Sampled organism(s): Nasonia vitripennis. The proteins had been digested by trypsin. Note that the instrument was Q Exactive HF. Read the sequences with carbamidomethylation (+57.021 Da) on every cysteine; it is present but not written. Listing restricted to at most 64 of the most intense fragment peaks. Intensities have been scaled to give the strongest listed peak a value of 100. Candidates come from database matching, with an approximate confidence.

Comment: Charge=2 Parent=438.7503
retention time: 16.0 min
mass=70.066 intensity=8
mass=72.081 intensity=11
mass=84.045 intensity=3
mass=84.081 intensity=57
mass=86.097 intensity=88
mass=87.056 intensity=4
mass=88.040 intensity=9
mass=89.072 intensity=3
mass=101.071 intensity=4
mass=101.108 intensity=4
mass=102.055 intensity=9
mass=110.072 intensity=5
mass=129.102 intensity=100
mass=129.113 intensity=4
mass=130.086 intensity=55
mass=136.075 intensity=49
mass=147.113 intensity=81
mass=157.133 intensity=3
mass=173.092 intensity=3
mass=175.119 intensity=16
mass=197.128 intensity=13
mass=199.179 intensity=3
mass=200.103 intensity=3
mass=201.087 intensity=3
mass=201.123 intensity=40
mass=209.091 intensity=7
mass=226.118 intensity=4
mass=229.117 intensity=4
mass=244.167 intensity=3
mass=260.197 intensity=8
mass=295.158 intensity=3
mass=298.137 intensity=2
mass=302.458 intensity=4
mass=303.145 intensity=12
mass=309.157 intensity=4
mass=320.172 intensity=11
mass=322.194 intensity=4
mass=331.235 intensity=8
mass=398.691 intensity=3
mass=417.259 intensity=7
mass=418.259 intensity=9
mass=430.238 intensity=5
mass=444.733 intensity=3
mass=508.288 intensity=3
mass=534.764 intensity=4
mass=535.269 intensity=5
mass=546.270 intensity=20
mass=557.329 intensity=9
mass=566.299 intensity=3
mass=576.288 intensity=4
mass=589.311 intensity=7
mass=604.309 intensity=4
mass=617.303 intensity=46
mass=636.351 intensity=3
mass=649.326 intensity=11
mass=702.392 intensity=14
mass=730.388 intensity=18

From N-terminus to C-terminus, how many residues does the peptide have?
The peptide is 7 residues long.

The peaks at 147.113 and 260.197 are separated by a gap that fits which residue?
A residue mass of 113.084, that of leucine or isoleucine (L/I), matches the observed gap of 113.084.

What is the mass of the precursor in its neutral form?
(m/z − 1.00728) × 2 = 875.486 Da.

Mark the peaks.
m/z 147.11: y1 +K
m/z 260.20: y2 +L
m/z 331.24: y3 +A
m/z 557.33: y5 +PE
m/z 320.17: b2 +YR
m/z 546.27: b4 +PE
m/z 617.30: b5 +A
m/z 309.16: b5^2
m/z 730.39: b6 +L
m/z 129.10: y1-H2O
m/z 130.09: y1-NH3
m/z 303.15: b2-NH3
m/z 589.31: a5
m/z 702.39: a6
m/z 430.24: p-NH3^2
m/z 173.09: int EA-CO
m/z 201.09: int EA
m/z 298.14: int PEA
m/z 70.07: imm. P
m/z 84.05: imm. E-H2O
m/z 84.08: imm. K-NH3
m/z 86.10: imm. L/I
m/z 101.11: imm. K
m/z 102.06: imm. E
m/z 129.11: imm. R
m/z 136.08: imm. Y

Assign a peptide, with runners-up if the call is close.
YRPEALK 95%

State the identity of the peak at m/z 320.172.
Ion b2 is the peak at m/z 320.172: the first 2 residues (YR), charge 1+.

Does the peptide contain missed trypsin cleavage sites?
None.

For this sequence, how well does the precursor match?
The calculated value is m/z 438.7505, and the resulting error is -0.5 ppm.